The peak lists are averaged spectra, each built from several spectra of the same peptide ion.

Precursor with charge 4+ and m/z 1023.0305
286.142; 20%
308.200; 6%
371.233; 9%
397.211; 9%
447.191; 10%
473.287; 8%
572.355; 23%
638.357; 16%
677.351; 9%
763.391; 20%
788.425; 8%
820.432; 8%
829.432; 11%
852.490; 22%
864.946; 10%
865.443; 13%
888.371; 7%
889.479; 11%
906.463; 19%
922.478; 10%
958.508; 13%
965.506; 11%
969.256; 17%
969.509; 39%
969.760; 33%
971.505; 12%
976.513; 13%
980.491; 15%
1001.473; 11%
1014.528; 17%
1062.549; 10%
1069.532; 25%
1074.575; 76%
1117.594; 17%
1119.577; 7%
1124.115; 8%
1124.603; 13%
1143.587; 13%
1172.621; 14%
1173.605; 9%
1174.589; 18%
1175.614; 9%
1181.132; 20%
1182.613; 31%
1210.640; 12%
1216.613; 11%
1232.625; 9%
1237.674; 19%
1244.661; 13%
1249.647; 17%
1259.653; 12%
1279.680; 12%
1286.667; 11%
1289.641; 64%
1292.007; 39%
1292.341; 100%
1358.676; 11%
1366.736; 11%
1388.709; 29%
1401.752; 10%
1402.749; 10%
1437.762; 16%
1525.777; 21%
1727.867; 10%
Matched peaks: {"y(36)³⁺ isotope": 1292.34, "y(21)²⁺": 1074.58, "y(13)": 1289.64, "y(19)²⁺": 969.51, "y(36)³⁺": 1292.01, "y(14)": 1388.71, "y(6)": 572.36, "y(15)": 1525.78, "y(15)²⁺": 763.39, "y(23)²⁺": 1181.13, "y(24)²⁺": 1237.67, "y(36)⁴⁺": 969.26, "y(11)": 1117.59, "y(23)-NH3²⁺": 1172.62, "y(22)²⁺ isotope": 1124.60, "b(15)²⁺ isotope": 865.44, "y(35)³⁺": 1259.65, "y(34)³⁺": 1210.64, "b(17)²⁺": 971.51, "y(9)": 889.48, "b(12)": 1358.68, "b(15)²⁺": 864.95, "internal-PFSD": 447.19, "y(27)²⁺": 1401.75, "internal-PIGE": 397.21, "y(12)": 1232.63, "internal-EKL": 371.23, "y(22)²⁺": 1124.12, "y(8)": 788.43, "y(5)": 473.29}
Assignment: SKPFSDMYFLAAEKLNVPIGEILHVGDDLTTDVGGAIR
Probability: 99%
Lower-ranked matches: -
Explained intensity: 58%; Backbone bonds with an ion: 19 of 37; Order taken from the database: S1-K2, S5-A11, E13-K14, P18-I19, G20-L23, D28-L29, T31-D32, G34-R38

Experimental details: The biological source of the sample is Escherichia coli. Tandem mass spectra were obtained by HCD.